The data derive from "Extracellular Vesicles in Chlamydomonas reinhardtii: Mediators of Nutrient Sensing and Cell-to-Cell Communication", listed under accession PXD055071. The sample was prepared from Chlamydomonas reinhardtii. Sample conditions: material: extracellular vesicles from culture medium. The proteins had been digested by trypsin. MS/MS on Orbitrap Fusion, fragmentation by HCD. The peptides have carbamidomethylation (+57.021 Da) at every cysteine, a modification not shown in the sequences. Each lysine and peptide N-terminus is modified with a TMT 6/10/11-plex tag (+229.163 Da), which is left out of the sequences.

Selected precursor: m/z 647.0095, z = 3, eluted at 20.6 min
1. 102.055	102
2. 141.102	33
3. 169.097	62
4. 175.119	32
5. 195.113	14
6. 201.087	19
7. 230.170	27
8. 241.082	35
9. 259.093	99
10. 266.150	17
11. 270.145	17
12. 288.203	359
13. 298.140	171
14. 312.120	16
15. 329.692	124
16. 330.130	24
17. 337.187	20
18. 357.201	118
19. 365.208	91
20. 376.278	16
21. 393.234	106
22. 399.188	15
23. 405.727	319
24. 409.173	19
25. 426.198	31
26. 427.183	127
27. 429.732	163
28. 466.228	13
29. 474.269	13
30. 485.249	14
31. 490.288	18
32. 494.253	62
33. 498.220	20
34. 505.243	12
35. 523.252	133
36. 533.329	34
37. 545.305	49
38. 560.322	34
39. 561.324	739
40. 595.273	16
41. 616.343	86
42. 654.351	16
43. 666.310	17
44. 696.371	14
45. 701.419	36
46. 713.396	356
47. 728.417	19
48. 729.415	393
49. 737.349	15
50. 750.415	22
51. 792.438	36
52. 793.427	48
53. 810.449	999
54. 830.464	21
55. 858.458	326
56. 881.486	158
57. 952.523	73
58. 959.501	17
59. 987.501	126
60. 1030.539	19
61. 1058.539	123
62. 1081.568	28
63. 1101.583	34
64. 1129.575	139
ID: YPAPAEEAAPPAAADLR - 99%
Elemental formula: C84[13C]4H136N21[15N]O27; Calculated monoisotopic mass: 1938.0050 Da; Precursor mass error: +0.9 ppm; Backbone bonds with an ion: 14 of 16; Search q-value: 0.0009; Taxon: Chlamydomonas reinhardtii; Measured neutral mass: 1938.007 Da; Order taken from the database: P4-A5, A14-D15
Peak identities: y(1) 175.119, y(2) 288.203, y(4) 474.269, y(5) 545.305, y(6) 616.343, y(7) 713.396, y(7)^2 357.201, y(8) 810.449, y(8)^2 405.727, y(9) 881.486, y(10) 952.523, y(11) 1081.568, b(1) 393.234, b(2) 490.288, b(3) 561.324, b(5) 729.415, b(6) 858.458, b(7) 987.501, b(8) 1058.539, b(9) 1129.575, y(7)-NH3 696.371, y(8)-H2O 792.438, y(8)-NH3 793.427, a(3) 533.329, a(5) 701.419, a(6) 830.464, a(7) 959.501, a(8) 1030.539, a(9) 1101.583, internal PA-CO 141.102, internal PA 169.097, internal PP 195.113, internal AE 201.087, internal EE-H2O 241.082, internal EE 259.093, internal PAP 266.150, internal PAE 298.140, internal AEE-H2O 312.120, internal AEE 330.130, internal PAPA 337.187, internal PAAAD 426.198, internal PAEE 427.183, internal PAPAE 466.228, internal PAEEA 498.220, internal PPAAAD 523.252, internal PAPAEE 595.273, immonium E 102.055, whole tag 230.170